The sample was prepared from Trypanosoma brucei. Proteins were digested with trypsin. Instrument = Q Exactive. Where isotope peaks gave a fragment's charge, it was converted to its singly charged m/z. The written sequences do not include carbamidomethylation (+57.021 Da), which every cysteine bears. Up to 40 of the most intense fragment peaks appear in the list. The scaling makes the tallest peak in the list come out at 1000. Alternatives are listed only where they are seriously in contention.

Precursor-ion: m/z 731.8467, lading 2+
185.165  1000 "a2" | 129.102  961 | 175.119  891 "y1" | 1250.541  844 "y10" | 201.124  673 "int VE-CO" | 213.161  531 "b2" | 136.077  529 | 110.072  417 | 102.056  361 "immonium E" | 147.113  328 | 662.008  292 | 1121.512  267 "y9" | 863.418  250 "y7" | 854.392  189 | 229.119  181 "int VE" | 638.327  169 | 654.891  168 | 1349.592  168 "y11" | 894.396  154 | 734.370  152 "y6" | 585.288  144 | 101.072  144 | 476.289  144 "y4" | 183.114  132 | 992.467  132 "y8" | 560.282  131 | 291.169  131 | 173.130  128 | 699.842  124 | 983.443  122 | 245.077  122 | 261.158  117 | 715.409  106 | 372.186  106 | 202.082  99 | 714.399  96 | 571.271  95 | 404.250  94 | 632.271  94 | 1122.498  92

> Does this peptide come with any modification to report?
No reportable modification.

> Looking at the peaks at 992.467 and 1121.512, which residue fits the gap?
The spacing comes out at 129.045. That corresponds to glutamate (E), residue mass 129.043.

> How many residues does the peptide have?
The peptide has 12 residues.

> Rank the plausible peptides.
IVEEEEEESTLR (prob. 99%)

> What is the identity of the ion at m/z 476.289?
The m/z 476.289 peak is y4, meaning the last 4 residues (STLR), charge 1+.

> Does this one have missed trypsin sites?
None.

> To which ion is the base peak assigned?
The peak at m/z 185.165 belongs to a2, i.e. the first 2 residues (IV), charge 1+, minus CO.

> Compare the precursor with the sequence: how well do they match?
The calculated value is m/z 731.8490, and the resulting error is -3.2 ppm.